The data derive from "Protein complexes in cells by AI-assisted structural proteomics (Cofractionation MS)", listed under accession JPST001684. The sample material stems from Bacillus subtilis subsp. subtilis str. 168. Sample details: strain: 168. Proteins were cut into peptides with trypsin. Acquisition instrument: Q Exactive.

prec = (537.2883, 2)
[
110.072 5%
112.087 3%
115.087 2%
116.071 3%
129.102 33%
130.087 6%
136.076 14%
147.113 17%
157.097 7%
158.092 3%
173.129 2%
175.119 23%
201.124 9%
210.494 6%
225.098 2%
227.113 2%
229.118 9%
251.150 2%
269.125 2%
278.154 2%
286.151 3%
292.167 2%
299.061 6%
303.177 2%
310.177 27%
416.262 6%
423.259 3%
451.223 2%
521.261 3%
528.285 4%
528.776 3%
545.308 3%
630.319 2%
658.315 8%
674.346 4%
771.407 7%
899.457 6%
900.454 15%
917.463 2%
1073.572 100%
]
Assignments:
y1 +R: 175.12
y2 +Q: 303.18
y3 +I: 416.26
y4 +E: 545.31
y5 +E: 674.35
b2 +GV: 157.10
b6: 658.32
b7 +I: 771.41
b8 +Q: 899.46
y1-NH3: 158.09
y2-NH3: 286.15
y7-NH3: 900.45
a2: 129.10
a6: 630.32
p-H2O^2+: 528.29
p-NH3^2+: 528.78
p: 1073.57
Imm-R-NH3: 112.09
Peptide call: GVSREEIQR [almost certain, 99%]
Modified residues: none
Molecular formula: C43H76N16O16
Error: -0.4 ppm
Explained intensity: 65%
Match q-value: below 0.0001
Taxon: Bacillus subtilis
Order not fixed by the main ion series: G1-V2, S3-R4